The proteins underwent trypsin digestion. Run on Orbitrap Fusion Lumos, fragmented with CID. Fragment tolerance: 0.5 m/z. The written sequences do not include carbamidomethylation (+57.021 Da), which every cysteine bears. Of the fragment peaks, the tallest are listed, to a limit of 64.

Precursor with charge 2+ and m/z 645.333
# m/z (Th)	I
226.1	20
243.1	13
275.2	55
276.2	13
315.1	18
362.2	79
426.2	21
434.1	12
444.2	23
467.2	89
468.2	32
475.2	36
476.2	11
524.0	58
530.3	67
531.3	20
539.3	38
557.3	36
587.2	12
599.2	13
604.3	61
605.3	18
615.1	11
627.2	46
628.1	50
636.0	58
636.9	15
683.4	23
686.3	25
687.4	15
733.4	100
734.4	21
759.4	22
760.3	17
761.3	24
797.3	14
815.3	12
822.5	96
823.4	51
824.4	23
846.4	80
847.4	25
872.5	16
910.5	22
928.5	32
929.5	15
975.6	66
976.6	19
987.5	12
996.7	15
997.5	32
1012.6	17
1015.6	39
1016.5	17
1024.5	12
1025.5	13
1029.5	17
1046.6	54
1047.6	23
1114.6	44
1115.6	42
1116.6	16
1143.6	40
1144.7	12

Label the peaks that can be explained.
275.2 (y(3)) | 362.2 (y(4)) | 475.2 (y(5)) | 604.3 (y(6)) | 733.4 (y(7)) | 846.4 (y(8)) | 975.6 (y(9)) | 1046.6 (y(10)) | 524.0 (y(10) 2+) | 315.1 (b(4)) | 444.2 (b(5)) | 557.3 (b(6)) | 686.3 (b(7)) | 815.3 (b(8)) | 928.5 (b(9)) | 1015.6 (b(10)) | 1143.6 (b(12)) | 1029.5 (y(10)-NH3) | 226.1 (b(3)-H2O) | 426.2 (b(5)-H2O) | 539.3 (b(6)-H2O) | 797.3 (b(8)-H2O) | 910.5 (b(9)-H2O) | 997.5 (b(10)-H2O) | 987.5 (a(10)) | 636.0 (precursor-H2O 2+) | 476.2 (y(5) isotope) | 605.3 (y(6) isotope) | 734.4 (y(7) isotope) | 847.4 (y(8) isotope) | 929.5 (b(9) isotope) | 976.6 (y(9) isotope) | 1016.5 (b(10) isotope) | 1047.6 (y(10) isotope) | 1144.7 (b(12) isotope)

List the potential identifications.
GSVAELEELSGAK
Est. probability: 0.99

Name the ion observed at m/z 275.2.
At m/z 275.2 the ion is y(3), which denotes the last 3 residues (GAK), charge 1+.

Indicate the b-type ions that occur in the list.
b4, b5, b6, b7, b8, b9, b10 and b12.

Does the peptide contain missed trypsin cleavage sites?
Missed sites: 0.

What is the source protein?
Isoleucine--tRNA ligase, cytoplasmic (IARS1, P41252), residues 482 to 494.